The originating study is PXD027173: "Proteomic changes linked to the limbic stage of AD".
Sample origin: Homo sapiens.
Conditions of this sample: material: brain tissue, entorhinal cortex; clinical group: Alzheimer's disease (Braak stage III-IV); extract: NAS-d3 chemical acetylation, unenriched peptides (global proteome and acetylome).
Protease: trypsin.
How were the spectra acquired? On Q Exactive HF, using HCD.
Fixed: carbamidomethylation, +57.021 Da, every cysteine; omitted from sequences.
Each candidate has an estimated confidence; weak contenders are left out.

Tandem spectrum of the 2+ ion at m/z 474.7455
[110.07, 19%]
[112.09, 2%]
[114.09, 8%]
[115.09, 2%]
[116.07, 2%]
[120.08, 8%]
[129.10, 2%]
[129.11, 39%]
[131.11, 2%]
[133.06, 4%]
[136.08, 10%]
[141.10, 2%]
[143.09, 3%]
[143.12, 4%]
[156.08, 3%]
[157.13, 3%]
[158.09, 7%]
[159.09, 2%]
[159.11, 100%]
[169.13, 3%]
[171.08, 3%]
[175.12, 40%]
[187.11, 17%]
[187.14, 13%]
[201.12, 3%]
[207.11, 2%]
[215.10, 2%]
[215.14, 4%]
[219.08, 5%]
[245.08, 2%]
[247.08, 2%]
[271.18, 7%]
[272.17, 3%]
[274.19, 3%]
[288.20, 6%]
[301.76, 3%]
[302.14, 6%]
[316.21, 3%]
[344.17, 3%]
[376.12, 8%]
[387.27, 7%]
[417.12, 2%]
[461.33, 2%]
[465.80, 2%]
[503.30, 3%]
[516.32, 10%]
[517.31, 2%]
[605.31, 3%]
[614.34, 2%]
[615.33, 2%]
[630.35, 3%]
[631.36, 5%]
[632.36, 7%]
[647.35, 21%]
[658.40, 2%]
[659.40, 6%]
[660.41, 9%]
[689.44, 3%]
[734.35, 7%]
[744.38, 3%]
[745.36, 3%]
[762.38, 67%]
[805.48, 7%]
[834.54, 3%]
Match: SVDMEVLR (confidence 99%)
Calculated mass: 947.4746 Da
Bond coverage: 6 of 7
Taxon: Homo sapiens
Order not shown by the fragments: S1-V2
Annotated peaks: a2+ 159.11, y6+ 762.38, y1+ 175.12, y5+ 647.35, b2+ 187.11, y4+ 516.32, internal DME 376.12, y3+ 387.27, y1-NH3+ 158.09, y2-NH3+ 271.18, y2+ 288.20, b3+ 302.14, internal DM-CO 219.08, y6-H2O+ 744.38, y6-NH3+ 745.36, internal DM 247.08, R-NH3 immonium 112.09, internal VD 215.10